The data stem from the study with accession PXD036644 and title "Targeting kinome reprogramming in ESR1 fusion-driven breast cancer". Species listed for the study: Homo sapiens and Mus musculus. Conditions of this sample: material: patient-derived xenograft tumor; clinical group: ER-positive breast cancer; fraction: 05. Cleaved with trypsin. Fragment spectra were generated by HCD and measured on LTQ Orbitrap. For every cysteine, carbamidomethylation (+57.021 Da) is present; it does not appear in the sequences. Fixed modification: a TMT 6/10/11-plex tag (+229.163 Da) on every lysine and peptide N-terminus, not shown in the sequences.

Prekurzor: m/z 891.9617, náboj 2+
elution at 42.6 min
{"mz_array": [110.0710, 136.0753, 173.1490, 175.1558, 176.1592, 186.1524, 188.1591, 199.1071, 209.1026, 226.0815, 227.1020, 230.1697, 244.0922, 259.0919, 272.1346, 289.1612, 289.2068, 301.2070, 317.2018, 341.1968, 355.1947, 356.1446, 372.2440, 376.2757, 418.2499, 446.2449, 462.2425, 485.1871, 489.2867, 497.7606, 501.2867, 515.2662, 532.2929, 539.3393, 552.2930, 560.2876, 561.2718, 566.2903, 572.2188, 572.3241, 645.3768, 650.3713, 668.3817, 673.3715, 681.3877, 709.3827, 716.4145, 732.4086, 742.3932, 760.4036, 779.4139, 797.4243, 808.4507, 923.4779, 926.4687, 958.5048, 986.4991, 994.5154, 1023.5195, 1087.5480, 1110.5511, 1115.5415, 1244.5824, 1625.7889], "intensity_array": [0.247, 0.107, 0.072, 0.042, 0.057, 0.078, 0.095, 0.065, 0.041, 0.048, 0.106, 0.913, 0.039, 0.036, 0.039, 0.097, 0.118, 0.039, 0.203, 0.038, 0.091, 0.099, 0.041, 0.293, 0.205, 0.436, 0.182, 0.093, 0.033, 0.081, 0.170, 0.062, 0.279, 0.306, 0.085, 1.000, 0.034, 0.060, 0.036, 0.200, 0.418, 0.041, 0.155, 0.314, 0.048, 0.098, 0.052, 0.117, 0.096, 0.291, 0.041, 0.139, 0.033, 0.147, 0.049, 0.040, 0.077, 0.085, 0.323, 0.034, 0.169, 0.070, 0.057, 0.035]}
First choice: SENISPEEEYK
Estimated probability: 99%
Modifications: only the fixed ones
Calculated mass: 1781.9089 Da
Mass error: -0.0 ppm
Matched intensity: 74%
Bond coverage: 10 of 10
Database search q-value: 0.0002
Order not shown by the fragments: none
Peak labels: 376.2757 = y1, 539.3393 = y2, 668.3817 = y3, 797.4243 = y4, 926.4687 = y5, 1023.5195 = y6, 1110.5511 = y7, 317.2018 = b1, 446.2449 = b2, 560.2876 = b3, 673.3715 = b4, 760.4036 = b5, 986.4991 = b7, 1115.5415 = b8, 1244.5824 = b9, 650.3713 = y3-H2O, 779.4139 = y4-H2O, 742.3932 = b5-H2O, 289.2068 = a1, 418.2499 = a2, 532.2929 = a3, 645.3768 = a4, 732.4086 = a5, 958.5048 = a7, 1087.5480 = a8, 199.1071 = PE-CO internal, 226.0815 = EN-H2O internal, 227.1020 = PE internal, 244.0922 = EN internal, 259.0919 = EE internal, 356.1446 = PEE internal, 485.1871 = PEEE internal, 136.0753 = imm. Y, 230.1697 = intact tag